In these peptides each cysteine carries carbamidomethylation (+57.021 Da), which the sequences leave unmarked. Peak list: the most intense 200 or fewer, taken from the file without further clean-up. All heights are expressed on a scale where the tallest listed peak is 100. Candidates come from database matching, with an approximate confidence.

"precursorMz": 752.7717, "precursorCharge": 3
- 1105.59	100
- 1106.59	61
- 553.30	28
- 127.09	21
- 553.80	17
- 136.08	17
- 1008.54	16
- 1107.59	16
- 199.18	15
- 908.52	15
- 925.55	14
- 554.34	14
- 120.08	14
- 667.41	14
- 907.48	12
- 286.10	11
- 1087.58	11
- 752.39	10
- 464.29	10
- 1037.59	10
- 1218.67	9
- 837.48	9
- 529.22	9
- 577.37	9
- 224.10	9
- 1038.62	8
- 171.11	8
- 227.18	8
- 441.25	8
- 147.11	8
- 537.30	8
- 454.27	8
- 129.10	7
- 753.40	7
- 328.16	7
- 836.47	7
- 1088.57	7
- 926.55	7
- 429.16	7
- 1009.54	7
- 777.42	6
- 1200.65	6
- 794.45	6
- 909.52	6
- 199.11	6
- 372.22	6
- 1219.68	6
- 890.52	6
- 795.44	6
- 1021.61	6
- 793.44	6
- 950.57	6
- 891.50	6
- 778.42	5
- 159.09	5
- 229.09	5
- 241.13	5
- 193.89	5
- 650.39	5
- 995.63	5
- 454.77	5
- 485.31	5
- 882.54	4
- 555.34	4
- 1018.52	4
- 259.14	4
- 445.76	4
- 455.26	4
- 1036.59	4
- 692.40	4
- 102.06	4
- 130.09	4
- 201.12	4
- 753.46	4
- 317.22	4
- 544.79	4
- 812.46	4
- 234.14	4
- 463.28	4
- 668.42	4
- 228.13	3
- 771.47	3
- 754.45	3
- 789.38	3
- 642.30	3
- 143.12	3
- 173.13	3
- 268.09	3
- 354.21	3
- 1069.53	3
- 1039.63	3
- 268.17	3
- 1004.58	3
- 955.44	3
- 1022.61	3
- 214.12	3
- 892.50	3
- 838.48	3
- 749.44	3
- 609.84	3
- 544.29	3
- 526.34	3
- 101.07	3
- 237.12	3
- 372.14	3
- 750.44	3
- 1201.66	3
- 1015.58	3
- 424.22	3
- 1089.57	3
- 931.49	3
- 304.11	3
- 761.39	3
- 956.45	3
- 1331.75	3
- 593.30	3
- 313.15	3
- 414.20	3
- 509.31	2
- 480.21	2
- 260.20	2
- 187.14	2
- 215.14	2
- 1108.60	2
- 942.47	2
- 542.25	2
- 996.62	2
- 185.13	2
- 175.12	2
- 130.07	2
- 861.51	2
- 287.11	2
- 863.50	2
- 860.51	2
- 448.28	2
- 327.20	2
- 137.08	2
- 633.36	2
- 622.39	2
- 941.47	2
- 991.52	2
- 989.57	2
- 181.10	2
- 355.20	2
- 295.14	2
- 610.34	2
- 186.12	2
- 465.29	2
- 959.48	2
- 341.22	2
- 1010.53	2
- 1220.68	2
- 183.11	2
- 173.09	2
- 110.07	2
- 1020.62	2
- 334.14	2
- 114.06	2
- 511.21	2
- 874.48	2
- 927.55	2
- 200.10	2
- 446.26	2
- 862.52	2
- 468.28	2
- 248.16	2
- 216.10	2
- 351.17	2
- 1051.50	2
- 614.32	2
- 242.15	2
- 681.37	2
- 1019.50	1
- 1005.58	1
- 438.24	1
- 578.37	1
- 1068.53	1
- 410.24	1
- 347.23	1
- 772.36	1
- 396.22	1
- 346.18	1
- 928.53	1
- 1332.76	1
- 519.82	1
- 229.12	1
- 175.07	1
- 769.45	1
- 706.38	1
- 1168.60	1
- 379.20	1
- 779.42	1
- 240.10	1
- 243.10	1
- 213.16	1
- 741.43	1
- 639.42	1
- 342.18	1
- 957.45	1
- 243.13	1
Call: LLNNVISK[Carbamyl]LLPTNTDIFGLK (0.99)
Modifications: carbamylation on K8; Chemical formula: C103H174N26O30; Error: +1.9 ppm; Share of listed intensity explained: 63%; Bond coverage: 16 of 19; Protein match: BPI fold-containing family A member 2 (BPIFA2, Q96DR5); Protein positions: 84-103; Stretches of unproven order: S7-K8, T12-N13
Peak annotations: 1105.59 -> y10; 1106.59 -> y10 iso1; 553.30 -> y10++; 553.80 -> y10++ iso1; 1008.54 -> y9; 1107.59 -> y10 iso2; 199.18 -> a2; 908.52 -> b8-NH3; 925.55 -> b8; 554.34 -> b5; 120.08 -> imm(F); 667.41 -> b6; 1087.58 -> y10-H2O; 464.29 -> y4; 1218.67 -> y11; 529.22 -> int PTNTD; 577.37 -> y5; 1038.62 -> b9; 171.11 -> int GL; 227.18 -> b2; 441.25 -> int LNNV; 147.11 -> y1; 537.30 -> b5-NH3; 454.27 -> b8-H2O++; 129.10 -> y1-H2O; 328.16 -> int NNV; 1088.57 -> y10-NH3; 926.55 -> b8 iso1; 1009.54 -> y9 iso1; 1200.65 -> y11-H2O; 909.52 -> b8-NH3 iso1; 199.11 -> int PT; 372.22 -> int ISK[Carbamyl]; 1219.68 -> y11 iso1; 1021.61 -> b9-NH3; 793.44 -> y7; 229.09 -> int NN; 241.13 -> int SK[Carbamyl]-H2O; 650.39 -> b6-NH3; 454.77 -> b8-H2O++ iso1; 485.31 -> int ISK[Carbamyl]L; 555.34 -> b5 iso1; 259.14 -> int SK[Carbamyl]; 455.26 -> b4; 692.40 -> y6; 130.09 -> y1-NH3; 201.12 -> int IS; 317.22 -> y3; 544.79 -> y10-NH3++; 463.28 -> b8++; 668.42 -> b6 iso1; 228.13 -> int LN; 143.12 -> int GL-CO; 173.13 -> int IS-CO; 354.21 -> int ISK[Carbamyl]-H2O; 1039.63 -> b9 iso1; 1022.61 -> b9-NH3 iso1; 214.12 -> int NV; 609.84 -> y11++; 544.29 -> y10-H2O++; 526.34 -> a5; 1201.66 -> y11-H2O iso1; 1089.57 -> y10-NH3 iso1; 1331.75 -> y12; 313.15 -> int PTN; 414.20 -> int PTNT; 260.20 -> y2; 1108.60 -> y10 iso3; 327.20 -> int NVI; 181.10 -> int PT-H2O; 295.14 -> int PTN-H2O; 610.34 -> y11++ iso1; 186.12 -> int NV-CO; 465.29 -> y4 iso1; 341.22 -> b3; 1220.68 -> y11 iso2; 183.11 -> int IS-H2O; 1020.62 -> b9-H2O; 927.55 -> b8 iso2; 216.10 -> int TN; 438.24 -> b4-NH3; 578.37 -> y5 iso1; 1332.76 -> y12 iso1; 519.82 -> b9++; 229.12 -> int DI; 213.16 -> int VI; 639.42 -> a6; 342.18 -> int LNN

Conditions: The sample under study is from Homo sapiens. Conditions of this sample: material: saliva; clinical group: healthy; fraction: 4. Proteins were cut into peptides with trypsin. Ion dissociation was performed by HCD.